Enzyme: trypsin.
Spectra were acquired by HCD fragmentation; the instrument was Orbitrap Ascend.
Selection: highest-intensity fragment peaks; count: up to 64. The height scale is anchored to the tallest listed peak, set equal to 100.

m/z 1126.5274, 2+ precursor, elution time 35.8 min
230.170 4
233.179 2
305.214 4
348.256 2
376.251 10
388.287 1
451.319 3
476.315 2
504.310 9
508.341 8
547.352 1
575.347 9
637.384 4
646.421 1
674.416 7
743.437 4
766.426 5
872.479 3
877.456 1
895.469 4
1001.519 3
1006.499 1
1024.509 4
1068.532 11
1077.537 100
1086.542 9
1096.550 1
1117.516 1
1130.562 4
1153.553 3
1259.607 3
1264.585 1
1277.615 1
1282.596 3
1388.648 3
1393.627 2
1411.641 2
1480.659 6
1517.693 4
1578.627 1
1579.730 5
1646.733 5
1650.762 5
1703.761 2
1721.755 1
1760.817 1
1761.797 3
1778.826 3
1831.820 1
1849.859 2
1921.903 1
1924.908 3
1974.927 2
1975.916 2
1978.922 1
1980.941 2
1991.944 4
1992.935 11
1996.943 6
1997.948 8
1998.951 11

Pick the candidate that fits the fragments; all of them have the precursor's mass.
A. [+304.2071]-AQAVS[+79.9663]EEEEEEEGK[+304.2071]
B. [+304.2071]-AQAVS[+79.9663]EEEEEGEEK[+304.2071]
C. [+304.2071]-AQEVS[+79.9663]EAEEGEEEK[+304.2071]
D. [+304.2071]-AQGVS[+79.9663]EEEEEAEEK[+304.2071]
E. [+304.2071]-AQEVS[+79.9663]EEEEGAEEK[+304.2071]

Answer: A
The number of matched b and y ions is 14 for A, 12 for B, 6 for C, 3 for D and 3 for E.

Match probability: 99%
Ions assigned: 451.319 [y1], 508.341 [y2], 637.384 [y3], 766.426 [y4], 895.469 [y5], 1024.509 [y6], 1153.553 [y7], 1282.596 [y8], 1411.641 [y9], 1578.627 [y10], 376.251 [b1], 504.310 [b2], 575.347 [b3], 674.416 [b4], 877.456 [y5-H2O], 1006.499 [y6-H2O], 1264.585 [y8-H2O], 1393.627 [y9-H2O], 1480.659 [y10-H3PO4], 1579.730 [y11-H3PO4], 1650.762 [y12-H3PO4], 1778.826 [y13-H3PO4], 743.437 [b5-H3PO4], 872.479 [b6-H3PO4], 1001.519 [b7-H3PO4], 1130.562 [b8-H3PO4], 1259.607 [b9-H3PO4], 1388.648 [b10-H3PO4], 1517.693 [b11-H3PO4], 1646.733 [b12-H3PO4], 1703.761 [b13-H3PO4], 348.256 [a1], 476.315 [a2], 547.352 [a3], 646.421 [a4], 1077.537 [prec-H3PO4(2+)], 1117.516 [prec-H2O(2+)], 305.214 [cleaved tag]